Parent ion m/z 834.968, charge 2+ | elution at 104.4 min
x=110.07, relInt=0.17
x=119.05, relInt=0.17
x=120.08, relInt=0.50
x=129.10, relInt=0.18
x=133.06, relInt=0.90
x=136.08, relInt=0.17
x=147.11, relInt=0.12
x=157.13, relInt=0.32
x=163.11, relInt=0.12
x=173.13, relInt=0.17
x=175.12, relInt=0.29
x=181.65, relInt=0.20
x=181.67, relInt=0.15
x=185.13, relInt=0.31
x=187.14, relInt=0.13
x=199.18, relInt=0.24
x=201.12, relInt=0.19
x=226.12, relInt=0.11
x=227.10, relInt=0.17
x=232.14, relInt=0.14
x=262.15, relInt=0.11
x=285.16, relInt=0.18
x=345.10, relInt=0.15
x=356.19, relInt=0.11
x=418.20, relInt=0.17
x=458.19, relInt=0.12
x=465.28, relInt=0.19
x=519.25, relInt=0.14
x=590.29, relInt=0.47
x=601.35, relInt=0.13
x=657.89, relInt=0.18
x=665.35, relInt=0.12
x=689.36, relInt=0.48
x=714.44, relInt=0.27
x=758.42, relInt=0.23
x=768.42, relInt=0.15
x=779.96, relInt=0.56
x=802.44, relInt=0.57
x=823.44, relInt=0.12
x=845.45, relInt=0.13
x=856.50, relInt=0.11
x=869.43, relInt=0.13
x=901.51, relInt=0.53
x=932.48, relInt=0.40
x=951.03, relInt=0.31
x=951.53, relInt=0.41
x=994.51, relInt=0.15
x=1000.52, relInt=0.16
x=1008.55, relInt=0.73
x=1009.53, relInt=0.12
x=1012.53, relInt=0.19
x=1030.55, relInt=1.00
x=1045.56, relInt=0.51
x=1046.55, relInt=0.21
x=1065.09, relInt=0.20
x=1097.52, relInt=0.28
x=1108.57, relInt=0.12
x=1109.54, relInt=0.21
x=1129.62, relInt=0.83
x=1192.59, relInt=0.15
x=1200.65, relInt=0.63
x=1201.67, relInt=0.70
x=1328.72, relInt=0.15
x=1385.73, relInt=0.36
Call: ALVGQAVEVLVATGEGR
P(correct): 99%
Theoretical neutral mass: 1667.9206 Da | Cleavages seen: 14 of 16 | Protein: tRNA-2-methylthio-N(6)-dimethylallyladenosine synthase (miaB, P9WK05) | Taxon: Mycobacterium tuberculosis | Observed mass: 1667.921 Da
Explained peaks: a2 at 157.13; y1 at 175.12; b2 at 185.13; y2 at 232.14; internal VGQ at 285.16; internal VGQA at 356.19; y4 at 418.20; y5 at 519.25; y6 at 590.29; y7 at 689.36; y8 at 802.44; y9 at 901.51; y10-H2O at 1012.53; y10 at 1030.55; y11 at 1129.62; y12 at 1200.65; y13 at 1328.72; y14 at 1385.73

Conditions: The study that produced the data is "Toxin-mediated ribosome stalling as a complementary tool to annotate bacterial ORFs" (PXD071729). The sample material stems from Mycobacterium tuberculosis H37Rv. Protease for the digest: trypsin. Which instrument? Orbitrap Eclipse.